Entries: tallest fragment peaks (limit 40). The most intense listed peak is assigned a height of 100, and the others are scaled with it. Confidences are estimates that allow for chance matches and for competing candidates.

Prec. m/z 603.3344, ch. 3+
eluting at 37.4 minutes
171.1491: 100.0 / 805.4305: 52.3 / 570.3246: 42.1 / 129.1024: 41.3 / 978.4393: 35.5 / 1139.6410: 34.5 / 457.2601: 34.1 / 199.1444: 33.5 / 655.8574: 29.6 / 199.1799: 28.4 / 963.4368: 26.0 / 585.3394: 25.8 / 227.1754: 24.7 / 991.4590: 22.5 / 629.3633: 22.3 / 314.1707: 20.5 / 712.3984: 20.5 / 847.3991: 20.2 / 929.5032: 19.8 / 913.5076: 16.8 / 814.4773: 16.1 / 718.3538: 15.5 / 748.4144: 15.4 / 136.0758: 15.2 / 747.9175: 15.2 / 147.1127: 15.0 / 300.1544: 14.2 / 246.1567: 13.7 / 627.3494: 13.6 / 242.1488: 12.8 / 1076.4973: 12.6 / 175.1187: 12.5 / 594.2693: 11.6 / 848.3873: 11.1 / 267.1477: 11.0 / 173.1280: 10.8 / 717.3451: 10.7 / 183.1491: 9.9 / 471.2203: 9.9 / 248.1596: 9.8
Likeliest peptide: VVDALGNPIDGKGPLNTK (near certain, 99%)
Matched intensity: 58%
From protein: ATP synthase subunit alpha (PSYICH_LOCUS15136, A0A9P0DC57)
Order not fixed by the main ion series: P8-I9, G11-K12, G13-N16
Annotated peaks: 147.11 -> y1, 248.16 -> y2, 629.36 -> y6, 814.48 -> y8, 929.50 -> y9, 1139.64 -> y11, 570.32 -> y11^2, 627.35 -> y12^2, 655.86 -> y13^2, 712.40 -> y14^2, 747.92 -> y15^2, 805.43 -> y16^2, 199.14 -> b2, 314.17 -> b3, 129.10 -> y1-H2O, 171.15 -> a2, 242.15 -> ALG internal, 300.15 -> DAL internal, 748.41 -> y15^2 M+1

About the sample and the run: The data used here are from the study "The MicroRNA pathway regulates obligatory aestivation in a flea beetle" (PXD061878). The biological source of the sample is Psylliodes chrysocephalus. Conditions of this sample: material: whole body, adult females (pool of 4). Proteins were digested with trypsin. Spectra from Q Exactive, fragmentation method HCD.